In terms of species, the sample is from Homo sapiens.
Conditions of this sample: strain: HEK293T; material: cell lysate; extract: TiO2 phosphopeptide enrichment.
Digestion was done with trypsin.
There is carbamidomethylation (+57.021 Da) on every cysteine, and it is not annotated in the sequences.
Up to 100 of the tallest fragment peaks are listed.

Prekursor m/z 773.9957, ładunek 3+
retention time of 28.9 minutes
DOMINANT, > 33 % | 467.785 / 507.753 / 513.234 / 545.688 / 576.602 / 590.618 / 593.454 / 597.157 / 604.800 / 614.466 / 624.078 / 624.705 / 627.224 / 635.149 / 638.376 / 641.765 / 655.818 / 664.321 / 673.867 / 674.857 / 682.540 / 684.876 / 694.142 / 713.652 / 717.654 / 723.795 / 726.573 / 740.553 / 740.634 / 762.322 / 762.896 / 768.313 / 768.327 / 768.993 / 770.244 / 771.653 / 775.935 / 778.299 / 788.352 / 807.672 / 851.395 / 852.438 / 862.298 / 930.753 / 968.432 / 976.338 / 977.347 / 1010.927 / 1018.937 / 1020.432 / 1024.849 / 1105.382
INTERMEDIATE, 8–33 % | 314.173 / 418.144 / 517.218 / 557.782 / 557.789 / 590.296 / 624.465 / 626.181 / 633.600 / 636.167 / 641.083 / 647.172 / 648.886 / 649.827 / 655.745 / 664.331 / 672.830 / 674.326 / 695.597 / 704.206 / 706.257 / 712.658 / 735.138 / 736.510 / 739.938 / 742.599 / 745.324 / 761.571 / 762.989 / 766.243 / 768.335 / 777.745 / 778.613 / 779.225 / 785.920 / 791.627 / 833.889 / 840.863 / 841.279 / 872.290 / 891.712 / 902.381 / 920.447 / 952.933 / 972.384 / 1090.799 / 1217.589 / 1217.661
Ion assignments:
418.144,y2
517.218,y3
557.782,b10²⁺
664.321,b12-NH3²⁺
672.830,b12²⁺
768.327,precursor-NH3³⁺
862.298,y6
902.381,b16²⁺
976.338,y7
1105.382,y8
Peptide call: GIRPFPSEETTENDDDVY[Phospho]R (strong, 90%)
Mods: phosphorylation on Y18
Theoretical neutral mass: 2318.9693 Da
Mass error: -1.7 ppm
Intensity explained: 11%
Species: Homo sapiens
Stretches of unproven order: G1-T10, Y18-R19